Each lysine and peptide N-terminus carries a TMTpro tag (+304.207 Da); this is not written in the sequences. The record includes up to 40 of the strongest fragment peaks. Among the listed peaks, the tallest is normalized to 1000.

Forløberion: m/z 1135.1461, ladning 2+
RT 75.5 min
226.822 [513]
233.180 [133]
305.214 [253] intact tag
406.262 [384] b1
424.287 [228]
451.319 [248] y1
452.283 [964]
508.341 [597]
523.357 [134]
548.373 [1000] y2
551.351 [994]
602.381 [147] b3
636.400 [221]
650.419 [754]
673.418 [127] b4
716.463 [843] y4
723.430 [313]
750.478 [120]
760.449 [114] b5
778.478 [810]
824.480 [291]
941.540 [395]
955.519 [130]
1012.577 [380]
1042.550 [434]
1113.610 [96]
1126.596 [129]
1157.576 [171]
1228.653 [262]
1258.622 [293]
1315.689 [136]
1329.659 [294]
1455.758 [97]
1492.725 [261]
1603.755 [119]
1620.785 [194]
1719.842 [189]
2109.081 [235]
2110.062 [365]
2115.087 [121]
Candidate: TPVASFQGGFASVPAPK
Conf.: strong, 90%
Also possible: none
Modifications: only the fixed ones
Elemental formula: C93[13C]14H167N21[15N]4O28
Theoretical neutral mass: 2268.2763 Da
Error: +0.6 ppm
Bonds covered: 7 of 16
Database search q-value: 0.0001
Taxon: Bdellovibrio bacteriovorus
Probable second peptide in the scan: FVVQYATDSMTSQGK (2+, m/z 1135.60): 508.341 -> y2 | 551.351 -> b2 | 636.400 -> y3 | 650.419 -> b3 | 723.430 -> y4 | 778.478 -> b4 | 824.480 -> y5 | 941.540 -> b5 | 955.519 -> y6 | 1012.577 -> b6 | 1042.550 -> y7 | 1157.576 -> y8 | 1228.653 -> b8 | 1258.622 -> y9 | 1315.689 -> b9 | 1329.659 -> y10 | 1492.725 -> y11 | 1620.785 -> y12 | 1719.842 -> y13

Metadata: This one is from Bdellovibrio bacteriovorus HD100. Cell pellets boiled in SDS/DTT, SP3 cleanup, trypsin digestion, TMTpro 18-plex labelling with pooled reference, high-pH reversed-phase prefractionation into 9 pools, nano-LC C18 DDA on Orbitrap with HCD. Sample conditions: strain: HD100 and K-12 MG1655; material: cell pellet; genotype: wild type; medium: Ca/HEPES buffer. The digesting enzyme was trypsin. For these measurements the instrument was Orbitrap Fusion Lumos.